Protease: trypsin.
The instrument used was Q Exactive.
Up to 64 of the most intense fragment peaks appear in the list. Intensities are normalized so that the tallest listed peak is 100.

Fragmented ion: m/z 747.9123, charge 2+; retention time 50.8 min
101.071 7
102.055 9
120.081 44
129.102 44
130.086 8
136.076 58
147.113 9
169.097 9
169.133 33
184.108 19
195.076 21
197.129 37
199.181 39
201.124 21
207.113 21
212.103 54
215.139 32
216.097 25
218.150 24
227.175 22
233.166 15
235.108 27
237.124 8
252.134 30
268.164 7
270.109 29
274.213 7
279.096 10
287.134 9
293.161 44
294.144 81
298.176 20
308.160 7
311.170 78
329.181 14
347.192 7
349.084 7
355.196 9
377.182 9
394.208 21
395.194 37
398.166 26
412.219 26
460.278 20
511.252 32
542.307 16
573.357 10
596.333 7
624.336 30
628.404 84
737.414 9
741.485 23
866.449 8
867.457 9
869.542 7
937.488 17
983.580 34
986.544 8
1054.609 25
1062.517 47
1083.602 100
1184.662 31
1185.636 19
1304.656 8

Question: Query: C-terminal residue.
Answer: Lysine, i.e. K.

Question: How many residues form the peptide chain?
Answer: It has 14 residues.

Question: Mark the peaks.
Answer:
- 147.113: y1 +K
- 218.150: y2 +A
- 347.192: y3 +E
- 460.278: y4 +L
- 573.357: y5 +I
- 986.544: y9
- 1083.602: y10 +P
- 542.307: y10^2+
- 1184.662: y11 +T
- 212.103: b2 +NP
- 311.170: b3 +V
- 412.219: b4 +T
- 129.102: y1-H2O
- 130.086: y1-NH3
- 201.124: y2-NH3
- 329.181: y3-H2O
- 195.076: b2-NH3
- 293.161: b3-H2O
- 294.144: b3-NH3
- 394.208: b4-H2O
- 395.194: b4-NH3
- 184.108: a2
- 169.133: int. PV-CO
- 197.129: int. PV
- 199.181: int. LI-CO
- 227.175: int. LI
- 270.109: int. PGD
- 298.176: int. PVT
- 355.196: int. VTPG
- 398.166: int. PGDQ
- 511.252: int. PGDQL
- 624.336: int. PGDQLI
- 101.071: imm. Q
- 102.055: imm. E

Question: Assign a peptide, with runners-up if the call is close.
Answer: NPVTPGDQLILEAK - very strong, 99%

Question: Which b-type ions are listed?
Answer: b2, b3 and b4.